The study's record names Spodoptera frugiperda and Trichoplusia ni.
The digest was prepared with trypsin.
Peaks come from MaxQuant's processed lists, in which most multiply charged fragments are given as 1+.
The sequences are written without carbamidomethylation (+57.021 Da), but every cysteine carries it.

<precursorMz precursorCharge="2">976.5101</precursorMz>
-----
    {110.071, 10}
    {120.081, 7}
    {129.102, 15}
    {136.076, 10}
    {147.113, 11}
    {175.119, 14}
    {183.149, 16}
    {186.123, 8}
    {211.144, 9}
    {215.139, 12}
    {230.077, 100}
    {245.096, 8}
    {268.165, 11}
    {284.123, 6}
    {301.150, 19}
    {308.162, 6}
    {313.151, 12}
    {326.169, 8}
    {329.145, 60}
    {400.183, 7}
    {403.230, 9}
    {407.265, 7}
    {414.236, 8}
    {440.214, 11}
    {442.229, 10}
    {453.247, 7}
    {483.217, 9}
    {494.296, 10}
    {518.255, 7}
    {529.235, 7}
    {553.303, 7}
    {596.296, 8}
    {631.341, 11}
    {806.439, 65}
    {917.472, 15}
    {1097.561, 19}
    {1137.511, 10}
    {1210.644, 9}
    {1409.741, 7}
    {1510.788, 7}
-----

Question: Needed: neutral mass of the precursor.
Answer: Neutral mass = 2 × (m/z − 1.00728) = 1951.006 Da.

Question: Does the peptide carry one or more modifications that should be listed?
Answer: No modification to report.

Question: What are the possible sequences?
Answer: DNVLTAQLYQPNTSFLK, 99%

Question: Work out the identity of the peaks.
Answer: 147.11 y_1, 407.27 y_3, 494.30 y_4, 806.44 y_7, 1097.56 y_9, 1210.64 y_10, 1409.74 y_12, 1510.79 y_13, 230.08 b_2, 329.15 b_3, 442.23 b_4, 129.10 y_1-H2O, 917.47 y_8-NH3, 301.15 a_3, 414.24 a_4, 215.14 internal LT, 313.15 internal PNT, 400.18 internal PNTS, 120.08 imm(F), 136.08 imm(Y)

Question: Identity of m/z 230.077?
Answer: m/z 230.077 is b_2: the first 2 residues (DN), charge 1+.

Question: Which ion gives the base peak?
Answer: m/z 230.077: b_2, the first 2 residues (DN), charge 1+.

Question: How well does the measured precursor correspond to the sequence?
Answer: We calculate m/z 976.5098, so the error is +0.3 ppm.